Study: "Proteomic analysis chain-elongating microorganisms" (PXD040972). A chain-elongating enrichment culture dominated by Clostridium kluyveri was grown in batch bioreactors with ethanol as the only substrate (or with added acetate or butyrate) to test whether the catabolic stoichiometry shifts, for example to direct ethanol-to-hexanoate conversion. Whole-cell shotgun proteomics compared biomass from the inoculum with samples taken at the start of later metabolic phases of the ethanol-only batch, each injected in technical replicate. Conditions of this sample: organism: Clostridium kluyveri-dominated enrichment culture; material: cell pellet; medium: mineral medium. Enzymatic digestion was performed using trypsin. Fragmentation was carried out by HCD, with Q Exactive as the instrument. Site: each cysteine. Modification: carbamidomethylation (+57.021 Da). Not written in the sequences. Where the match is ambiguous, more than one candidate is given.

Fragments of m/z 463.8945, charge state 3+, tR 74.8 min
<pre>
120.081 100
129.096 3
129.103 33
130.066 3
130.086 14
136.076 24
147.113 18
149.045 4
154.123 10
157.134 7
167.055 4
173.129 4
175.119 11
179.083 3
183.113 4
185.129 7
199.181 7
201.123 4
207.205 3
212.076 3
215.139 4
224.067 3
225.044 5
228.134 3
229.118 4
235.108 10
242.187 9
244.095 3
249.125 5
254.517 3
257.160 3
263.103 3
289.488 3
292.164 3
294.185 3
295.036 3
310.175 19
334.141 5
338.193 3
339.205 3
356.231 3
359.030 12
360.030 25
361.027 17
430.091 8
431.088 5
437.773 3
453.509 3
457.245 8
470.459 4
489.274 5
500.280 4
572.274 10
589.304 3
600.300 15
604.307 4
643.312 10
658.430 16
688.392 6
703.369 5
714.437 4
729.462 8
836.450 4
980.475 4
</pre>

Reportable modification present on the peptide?
No modifications to list.

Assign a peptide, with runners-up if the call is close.
1. KLNEDFADFYK [confident, 99%]

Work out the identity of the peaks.
147.11: y1 | 310.18: y2 | 457.25: y3 | 572.27: y4 | 643.31: y5 | 242.19: b2 | 356.23: b3 | 600.30: b5 | 129.10: y1-H2O | 130.09: y1-NH3 | 292.16: y2-H2O | 339.21: b3-NH3 | 228.13: internal LN | 235.11: internal DF-CO | 244.10: internal NE | 263.10: internal DF | 334.14: internal DFA | 120.08: Imm-F | 136.08: Imm-Y

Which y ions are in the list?
y1, y2, y3, y4 and y5.

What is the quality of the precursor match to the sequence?
Calculated m/z: 463.8944; error: +0.3 ppm.

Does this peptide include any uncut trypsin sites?
After K1; 1 in total.